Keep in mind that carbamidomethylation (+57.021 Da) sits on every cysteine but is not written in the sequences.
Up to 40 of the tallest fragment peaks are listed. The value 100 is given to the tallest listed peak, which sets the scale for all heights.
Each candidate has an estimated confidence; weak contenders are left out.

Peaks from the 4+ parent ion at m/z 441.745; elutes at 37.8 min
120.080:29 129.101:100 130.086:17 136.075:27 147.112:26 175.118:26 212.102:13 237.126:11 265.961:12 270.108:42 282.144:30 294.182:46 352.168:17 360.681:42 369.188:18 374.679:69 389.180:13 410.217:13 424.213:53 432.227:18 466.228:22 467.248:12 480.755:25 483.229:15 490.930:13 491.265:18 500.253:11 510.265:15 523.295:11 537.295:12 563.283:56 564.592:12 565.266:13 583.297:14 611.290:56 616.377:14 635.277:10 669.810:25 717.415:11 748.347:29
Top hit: RPDNQHVILKPGDFK 0.99
Modifications: none | Chemical formula: C79H126N24O22 | Theoretical neutral mass: 1762.9479 Da | Share of listed intensity explained: 70% | Cleavages seen: 11 of 14 | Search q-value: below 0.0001 | Protein: Mucin-2 (MUC2, Q02817)
Identified fragments: 120.08 is F immonium, 129.10 is y1-H2O, 130.09 is y1-NH3, 147.11 is y1, 270.11 is internal PGD, 282.14 is y5++, 294.18 is y2, 352.17 is b3-NH3, 369.19 is b3, 374.68 is b6++, 424.21 is b7++, 466.23 is y4, 480.76 is b8++, 483.23 is b4, 490.93 is b13+++, 491.27 is b13+++ iso1, 537.30 is b9++, 563.28 is y5, 583.30 is a5, 611.29 is b5, 748.35 is b6

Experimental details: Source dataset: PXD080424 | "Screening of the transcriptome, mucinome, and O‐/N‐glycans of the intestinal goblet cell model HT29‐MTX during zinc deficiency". Organism of origin: Homo sapiens. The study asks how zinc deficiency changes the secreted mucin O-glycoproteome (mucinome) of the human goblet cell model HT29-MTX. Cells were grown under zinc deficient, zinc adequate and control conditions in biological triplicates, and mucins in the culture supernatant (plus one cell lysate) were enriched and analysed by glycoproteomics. For digestion, trypsin was used. Spectra were recorded on Orbitrap Eclipse using HCD fragmentation.